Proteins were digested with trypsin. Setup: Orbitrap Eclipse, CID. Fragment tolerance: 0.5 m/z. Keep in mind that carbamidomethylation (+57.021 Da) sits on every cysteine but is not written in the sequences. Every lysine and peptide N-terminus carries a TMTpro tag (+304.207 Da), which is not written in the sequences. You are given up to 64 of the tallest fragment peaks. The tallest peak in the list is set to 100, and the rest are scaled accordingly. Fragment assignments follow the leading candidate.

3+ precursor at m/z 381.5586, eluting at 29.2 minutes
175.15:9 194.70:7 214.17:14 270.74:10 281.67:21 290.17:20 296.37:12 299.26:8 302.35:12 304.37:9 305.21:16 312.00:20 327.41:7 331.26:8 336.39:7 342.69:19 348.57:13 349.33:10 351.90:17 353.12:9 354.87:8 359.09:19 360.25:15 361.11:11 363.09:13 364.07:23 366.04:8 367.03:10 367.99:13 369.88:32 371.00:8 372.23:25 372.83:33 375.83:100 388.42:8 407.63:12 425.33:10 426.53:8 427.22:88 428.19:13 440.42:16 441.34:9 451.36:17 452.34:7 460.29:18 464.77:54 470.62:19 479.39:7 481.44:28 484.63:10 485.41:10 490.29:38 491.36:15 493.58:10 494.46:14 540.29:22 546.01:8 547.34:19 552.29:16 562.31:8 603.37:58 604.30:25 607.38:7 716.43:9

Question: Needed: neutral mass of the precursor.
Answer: 1141.654 Da, the result of (m/z minus 1.00728) times 3.

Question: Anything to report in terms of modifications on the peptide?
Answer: No, there is none to report.

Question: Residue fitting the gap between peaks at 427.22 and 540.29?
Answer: The gap comes to 113.07. The residue that fits is leucine or isoleucine (L/I), residue mass 113.08.

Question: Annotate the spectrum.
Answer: 175.15 y1, 270.74 y4 2+, 290.17 y2, 327.41 y5 2+, 375.83 precursor-H2O 3+, 427.22 y3, 428.19 y3 iso1, 490.29 b2, 491.36 b2 iso1, 540.29 y4, 603.37 b3, 604.30 b3 iso1, 716.43 b4

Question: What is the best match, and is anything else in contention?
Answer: ANLLHDR (confidence 99%)

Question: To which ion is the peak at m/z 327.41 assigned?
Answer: The annotation at m/z 327.41 is y5 2+, which stands for the last 5 residues (LLHDR), charge 2+.

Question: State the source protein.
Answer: Protein EFR3 homolog A (EFR3A, Q14156), residues 771 to 777.

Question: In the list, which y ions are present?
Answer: y1, y2, y3, y4 and y5.